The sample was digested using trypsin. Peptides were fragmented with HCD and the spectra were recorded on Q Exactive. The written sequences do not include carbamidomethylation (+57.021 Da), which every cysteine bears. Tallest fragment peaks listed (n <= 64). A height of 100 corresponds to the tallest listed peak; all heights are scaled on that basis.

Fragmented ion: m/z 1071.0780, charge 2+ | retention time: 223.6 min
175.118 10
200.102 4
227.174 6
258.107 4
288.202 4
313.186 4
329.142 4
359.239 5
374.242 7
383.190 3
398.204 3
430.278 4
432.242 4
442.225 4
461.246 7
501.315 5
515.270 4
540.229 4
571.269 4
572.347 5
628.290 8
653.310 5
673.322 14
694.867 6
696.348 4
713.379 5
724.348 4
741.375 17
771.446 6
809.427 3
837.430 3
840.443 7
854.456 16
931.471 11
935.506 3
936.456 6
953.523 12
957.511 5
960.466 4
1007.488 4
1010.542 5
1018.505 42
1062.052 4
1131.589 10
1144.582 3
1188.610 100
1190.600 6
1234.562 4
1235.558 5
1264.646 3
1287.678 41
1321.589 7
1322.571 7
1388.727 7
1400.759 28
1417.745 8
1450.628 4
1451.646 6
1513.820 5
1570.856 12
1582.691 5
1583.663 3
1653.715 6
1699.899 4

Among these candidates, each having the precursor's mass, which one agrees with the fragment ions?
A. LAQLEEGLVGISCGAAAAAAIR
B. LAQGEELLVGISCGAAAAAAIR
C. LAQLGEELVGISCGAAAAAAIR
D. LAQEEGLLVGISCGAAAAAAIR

D
Count of matched b and y ions: 18 for A, 19 for B, 18 for C and 23 for D.

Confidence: 0.90
Labelled peaks:
y(1)+: 175.118
y(2)+: 288.202
y(3)+: 359.239
y(4)+: 430.278
y(5)+: 501.315
y(6)+: 572.347
y(9)+: 771.446
y(10)+: 931.471
y(11)+: 1018.505
y(12)+: 1131.589
y(13)+: 1188.610
y(14)+: 1287.678
y(15)+: 1400.759
y(17)+: 1570.856
y(18)+: 1699.899
b(3)+: 313.186
b(4)+: 442.225
b(5)+: 571.269
b(6)+: 628.290
b(7)+: 741.375
b(8)+: 854.456
b(9)+: 953.523
b(10)+: 1010.542
b(7)-NH3+: 724.348
b(8)-NH3+: 837.430
b(9)-H2O+: 935.506
a(7)+: 713.379
prec-H2O++: 1062.052
int. AQ: 200.102
int. LL: 227.174
int. QE: 258.107
int. AQE: 329.142